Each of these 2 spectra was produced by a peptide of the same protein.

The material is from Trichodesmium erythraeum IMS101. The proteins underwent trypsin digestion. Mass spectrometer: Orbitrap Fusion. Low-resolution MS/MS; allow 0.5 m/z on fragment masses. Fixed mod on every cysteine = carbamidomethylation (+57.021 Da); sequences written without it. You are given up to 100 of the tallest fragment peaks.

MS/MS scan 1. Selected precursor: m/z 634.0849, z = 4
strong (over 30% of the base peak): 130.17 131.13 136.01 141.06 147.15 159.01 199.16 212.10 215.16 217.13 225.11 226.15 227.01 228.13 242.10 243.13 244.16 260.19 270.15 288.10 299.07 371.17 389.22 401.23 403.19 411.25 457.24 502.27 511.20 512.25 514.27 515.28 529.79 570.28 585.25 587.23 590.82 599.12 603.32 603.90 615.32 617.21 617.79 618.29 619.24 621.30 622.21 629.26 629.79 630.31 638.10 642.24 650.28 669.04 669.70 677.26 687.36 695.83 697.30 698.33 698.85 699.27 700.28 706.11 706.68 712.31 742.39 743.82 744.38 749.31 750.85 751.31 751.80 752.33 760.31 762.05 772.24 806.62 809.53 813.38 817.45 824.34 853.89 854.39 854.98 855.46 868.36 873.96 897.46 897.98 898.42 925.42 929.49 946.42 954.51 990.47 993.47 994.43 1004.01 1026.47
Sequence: ASELQPNSPDVHHQLGHALIELK
Confidence: 99%
Competing matches: none found
Explained peaks: 147.15 = y1+, 159.01 = b2+, 260.19 = y2+, 288.10 = b3+, 389.22 = y3+, 401.23 = b4+, 502.27 = y4+, 615.32 = y5+, 853.89 = y15++, 897.46 = y16++, 954.51 = y17++, 993.47 = y9+

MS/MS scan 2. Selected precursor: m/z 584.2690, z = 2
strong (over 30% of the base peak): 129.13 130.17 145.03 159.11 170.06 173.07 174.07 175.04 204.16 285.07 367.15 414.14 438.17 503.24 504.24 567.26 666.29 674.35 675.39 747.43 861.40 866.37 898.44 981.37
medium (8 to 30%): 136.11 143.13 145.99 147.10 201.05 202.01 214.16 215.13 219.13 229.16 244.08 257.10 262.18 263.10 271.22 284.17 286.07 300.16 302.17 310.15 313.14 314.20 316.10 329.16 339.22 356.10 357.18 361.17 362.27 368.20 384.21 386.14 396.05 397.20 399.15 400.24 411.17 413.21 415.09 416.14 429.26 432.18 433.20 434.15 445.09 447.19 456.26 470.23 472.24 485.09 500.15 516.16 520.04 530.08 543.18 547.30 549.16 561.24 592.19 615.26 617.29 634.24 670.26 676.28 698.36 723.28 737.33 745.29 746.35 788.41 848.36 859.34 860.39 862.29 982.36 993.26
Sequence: WDEAVEAYGK
Confidence: 99%
Competing matches: none found
Explained peaks: 129.13 = y1-H2O+, 136.11 = imm(Y), 147.10 = y1+, 204.16 = y2+, 302.17 = b2+, 367.15 = y3+, 368.20 = y3+ iso1, 438.17 = y4+, 567.26 = y5+, 666.29 = y6+, 737.33 = y7+, 848.36 = y8-H2O+, 866.37 = y8+, 981.37 = y9+, 982.36 = y9+ iso1

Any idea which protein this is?
Glycosyl transferase, family 2 (Tery_1492, Q115P5).